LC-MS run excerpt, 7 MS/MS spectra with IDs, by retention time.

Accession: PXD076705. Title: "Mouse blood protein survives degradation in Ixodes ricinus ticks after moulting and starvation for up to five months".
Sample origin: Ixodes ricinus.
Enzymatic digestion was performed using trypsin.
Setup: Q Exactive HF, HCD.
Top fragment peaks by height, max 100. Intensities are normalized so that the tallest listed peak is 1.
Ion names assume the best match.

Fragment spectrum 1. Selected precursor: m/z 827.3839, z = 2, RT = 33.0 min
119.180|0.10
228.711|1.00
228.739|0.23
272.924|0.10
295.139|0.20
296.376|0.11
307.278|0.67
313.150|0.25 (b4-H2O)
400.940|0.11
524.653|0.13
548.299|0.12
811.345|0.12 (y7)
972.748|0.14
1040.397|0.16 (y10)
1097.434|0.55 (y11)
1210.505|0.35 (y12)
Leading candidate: GATTIIGGGDTATC(cam)C(cam)AK (confidence 90%)

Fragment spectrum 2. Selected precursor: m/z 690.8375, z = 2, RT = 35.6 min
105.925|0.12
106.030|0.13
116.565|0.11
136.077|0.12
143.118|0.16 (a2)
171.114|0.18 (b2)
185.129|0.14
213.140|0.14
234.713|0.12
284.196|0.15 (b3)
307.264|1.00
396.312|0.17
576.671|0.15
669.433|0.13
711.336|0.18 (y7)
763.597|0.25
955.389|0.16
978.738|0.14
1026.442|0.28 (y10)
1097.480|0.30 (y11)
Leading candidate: GILAADESTSTMGK (confidence 90%)

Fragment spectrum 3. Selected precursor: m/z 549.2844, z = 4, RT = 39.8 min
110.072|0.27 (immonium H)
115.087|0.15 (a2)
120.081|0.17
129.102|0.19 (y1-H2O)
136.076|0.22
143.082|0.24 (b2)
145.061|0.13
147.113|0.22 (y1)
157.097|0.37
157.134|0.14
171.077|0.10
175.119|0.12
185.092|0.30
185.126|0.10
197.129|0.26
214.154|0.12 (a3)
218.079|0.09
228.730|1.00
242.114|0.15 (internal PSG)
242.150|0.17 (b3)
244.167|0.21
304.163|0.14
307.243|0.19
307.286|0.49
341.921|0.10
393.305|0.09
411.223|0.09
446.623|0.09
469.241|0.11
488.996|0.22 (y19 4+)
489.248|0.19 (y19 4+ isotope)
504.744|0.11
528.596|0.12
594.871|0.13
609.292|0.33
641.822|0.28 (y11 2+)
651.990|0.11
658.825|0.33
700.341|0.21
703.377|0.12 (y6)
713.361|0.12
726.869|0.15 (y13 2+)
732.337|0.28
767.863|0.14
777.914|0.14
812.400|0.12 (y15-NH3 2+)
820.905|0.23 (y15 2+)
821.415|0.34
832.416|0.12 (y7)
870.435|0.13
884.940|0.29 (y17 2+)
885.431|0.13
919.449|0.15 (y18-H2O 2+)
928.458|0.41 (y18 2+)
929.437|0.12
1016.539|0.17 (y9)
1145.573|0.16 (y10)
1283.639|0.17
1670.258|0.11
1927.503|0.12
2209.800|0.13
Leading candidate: AAVPSGASTGIHEALELRDGDK (confidence 99%)

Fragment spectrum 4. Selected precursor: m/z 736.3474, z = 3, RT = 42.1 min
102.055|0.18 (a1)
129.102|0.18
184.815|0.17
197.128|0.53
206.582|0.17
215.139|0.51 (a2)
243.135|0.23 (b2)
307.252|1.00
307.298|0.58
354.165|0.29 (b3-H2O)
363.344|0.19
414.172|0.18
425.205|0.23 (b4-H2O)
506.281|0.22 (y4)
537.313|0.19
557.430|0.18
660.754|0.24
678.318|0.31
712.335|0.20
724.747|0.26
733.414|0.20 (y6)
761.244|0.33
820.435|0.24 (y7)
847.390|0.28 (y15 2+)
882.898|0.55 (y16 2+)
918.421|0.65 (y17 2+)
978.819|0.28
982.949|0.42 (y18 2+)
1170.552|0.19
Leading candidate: ELEAAEDRADSAESNLSMIR (confidence 90%)

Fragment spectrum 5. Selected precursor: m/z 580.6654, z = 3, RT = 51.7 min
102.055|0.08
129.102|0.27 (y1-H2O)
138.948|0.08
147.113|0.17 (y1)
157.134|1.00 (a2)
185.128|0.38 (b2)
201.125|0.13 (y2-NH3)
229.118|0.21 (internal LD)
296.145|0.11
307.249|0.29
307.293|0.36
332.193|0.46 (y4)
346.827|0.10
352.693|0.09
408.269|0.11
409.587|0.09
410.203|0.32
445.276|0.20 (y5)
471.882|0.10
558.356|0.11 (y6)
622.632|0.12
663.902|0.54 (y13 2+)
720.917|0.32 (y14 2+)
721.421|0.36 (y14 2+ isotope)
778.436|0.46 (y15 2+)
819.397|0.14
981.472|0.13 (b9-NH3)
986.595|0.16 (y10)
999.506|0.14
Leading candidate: ALDNPSRPFLAILGGAK (confidence 99%)

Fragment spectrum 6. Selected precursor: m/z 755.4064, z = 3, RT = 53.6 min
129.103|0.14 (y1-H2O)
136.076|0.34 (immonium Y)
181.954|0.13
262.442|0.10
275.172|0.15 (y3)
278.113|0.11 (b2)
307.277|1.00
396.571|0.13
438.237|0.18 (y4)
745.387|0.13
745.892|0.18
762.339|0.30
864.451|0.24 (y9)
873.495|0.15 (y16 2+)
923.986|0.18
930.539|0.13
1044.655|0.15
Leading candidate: YNQLLRIEEQLGANAIYAGK (confidence 90%)

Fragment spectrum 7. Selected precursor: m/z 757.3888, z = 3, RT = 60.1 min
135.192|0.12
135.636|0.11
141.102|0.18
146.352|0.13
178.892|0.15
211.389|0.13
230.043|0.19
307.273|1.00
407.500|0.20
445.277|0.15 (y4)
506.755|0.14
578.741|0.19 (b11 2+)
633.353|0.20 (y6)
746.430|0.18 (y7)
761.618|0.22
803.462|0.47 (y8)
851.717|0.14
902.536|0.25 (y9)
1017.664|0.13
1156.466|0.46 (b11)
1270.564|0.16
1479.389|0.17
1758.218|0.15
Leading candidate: SGETEDHTIADIVVGLSTGQIK (confidence 90%)